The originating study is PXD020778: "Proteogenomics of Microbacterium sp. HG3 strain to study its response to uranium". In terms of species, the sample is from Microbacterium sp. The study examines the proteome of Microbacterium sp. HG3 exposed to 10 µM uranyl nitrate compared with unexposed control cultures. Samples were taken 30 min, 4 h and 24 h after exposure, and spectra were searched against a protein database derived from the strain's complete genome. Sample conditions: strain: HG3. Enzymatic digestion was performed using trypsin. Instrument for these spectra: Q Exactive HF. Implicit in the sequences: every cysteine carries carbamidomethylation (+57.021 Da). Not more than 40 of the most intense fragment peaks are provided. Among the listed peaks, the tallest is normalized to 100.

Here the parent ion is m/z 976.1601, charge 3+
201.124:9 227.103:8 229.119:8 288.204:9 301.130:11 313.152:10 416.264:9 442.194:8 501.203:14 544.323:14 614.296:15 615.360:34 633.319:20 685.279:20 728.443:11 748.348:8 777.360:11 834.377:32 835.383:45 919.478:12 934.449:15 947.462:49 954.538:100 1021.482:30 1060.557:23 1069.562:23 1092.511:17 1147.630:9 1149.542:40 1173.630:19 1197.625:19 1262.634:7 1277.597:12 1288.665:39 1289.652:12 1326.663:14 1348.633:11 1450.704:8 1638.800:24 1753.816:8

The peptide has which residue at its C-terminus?
R, arginine.

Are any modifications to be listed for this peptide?
No modifications to list.

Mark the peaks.
* 227.103 = int PE
* 288.204 = y2
* 301.130 = b2
* 313.152 = int PSQ
* 416.264 = y3
* 442.194 = int PSQE
* 501.203 = b4
* 544.323 = y4
* 614.296 = b5
* 615.360 = y5
* 685.279 = int PSQEQD
* 728.443 = y6
* 777.360 = b6
* 834.377 = b7
* 947.462 = b8
* 954.538 = y8
* 1060.557 = b9
* 1069.562 = y9
* 1173.630 = b10
* 1197.625 = y10
* 1288.665 = b11
* 1326.663 = y11
* 1638.800 = y14
* 1753.816 = y15

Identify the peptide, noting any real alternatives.
#1 HYAEIYGILLDPSQEQDPEIAQQLR | 99%
Probable co-eluting peptide: EVWQLHLGAIDTLTAQGASVSDSEIER [z=3] - b2 229.119, y5 633.319, y6 748.348, y7 835.383, y8 934.449, y9 1021.482, b10 1147.630, y11 1149.542, y12 1277.597, y13 1348.633